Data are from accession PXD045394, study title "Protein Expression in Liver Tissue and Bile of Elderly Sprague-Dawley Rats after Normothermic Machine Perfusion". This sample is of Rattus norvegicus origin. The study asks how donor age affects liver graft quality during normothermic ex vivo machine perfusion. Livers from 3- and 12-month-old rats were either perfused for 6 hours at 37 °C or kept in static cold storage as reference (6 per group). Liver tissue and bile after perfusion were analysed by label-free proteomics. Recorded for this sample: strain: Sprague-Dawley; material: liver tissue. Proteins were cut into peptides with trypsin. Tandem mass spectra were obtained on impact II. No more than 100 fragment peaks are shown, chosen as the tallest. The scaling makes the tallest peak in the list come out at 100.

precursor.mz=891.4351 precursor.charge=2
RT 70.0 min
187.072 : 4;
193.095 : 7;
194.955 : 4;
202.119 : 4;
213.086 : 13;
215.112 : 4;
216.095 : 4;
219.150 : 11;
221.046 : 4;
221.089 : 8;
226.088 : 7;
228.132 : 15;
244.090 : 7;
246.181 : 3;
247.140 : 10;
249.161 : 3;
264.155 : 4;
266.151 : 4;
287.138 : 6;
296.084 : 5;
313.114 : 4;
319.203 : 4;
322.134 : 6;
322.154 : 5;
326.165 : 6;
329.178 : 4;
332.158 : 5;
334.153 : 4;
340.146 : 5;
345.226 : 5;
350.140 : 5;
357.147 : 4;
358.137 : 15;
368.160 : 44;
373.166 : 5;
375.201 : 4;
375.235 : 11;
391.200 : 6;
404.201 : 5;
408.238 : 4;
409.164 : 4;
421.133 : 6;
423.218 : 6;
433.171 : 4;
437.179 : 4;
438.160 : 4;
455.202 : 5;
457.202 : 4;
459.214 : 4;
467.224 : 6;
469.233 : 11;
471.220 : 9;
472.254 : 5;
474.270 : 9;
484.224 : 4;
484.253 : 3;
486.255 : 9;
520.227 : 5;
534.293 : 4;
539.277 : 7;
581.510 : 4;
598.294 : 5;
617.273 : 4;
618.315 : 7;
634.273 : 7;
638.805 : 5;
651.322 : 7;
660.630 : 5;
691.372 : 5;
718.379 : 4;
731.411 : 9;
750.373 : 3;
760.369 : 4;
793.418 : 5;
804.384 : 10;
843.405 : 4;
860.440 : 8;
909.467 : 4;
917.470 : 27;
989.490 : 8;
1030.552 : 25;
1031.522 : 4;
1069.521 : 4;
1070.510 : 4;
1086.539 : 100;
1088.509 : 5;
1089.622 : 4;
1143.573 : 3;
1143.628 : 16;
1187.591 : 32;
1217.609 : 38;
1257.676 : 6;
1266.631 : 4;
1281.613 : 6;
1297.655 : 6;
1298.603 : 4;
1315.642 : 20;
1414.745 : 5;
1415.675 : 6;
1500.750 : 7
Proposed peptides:
  GYFVQTPEELQDSLR (prob. 0.99)
Mods: none; Elemental formula: C79H120N20O27; Calculated mass: 1780.8632 Da; Explained intensity: 35%; Residues the ladder does not order: G1-Y2, Q11-D12, S13-R15
Fragment ions: 193.095 a2 | 221.089 b2 | 368.160 b3 | 375.201 int. FVQ | 375.235 y3 | 467.224 b4 | 472.254 y4-H2O | 618.315 y5 | 731.411 y6 | 843.405 y7-NH3 | 860.440 y7 | 989.490 y8 | 1069.521 y9-NH3 | 1086.539 y9 | 1187.591 y10 | 1297.655 y11-H2O | 1298.603 y11-NH3 | 1315.642 y11 | 1414.745 y12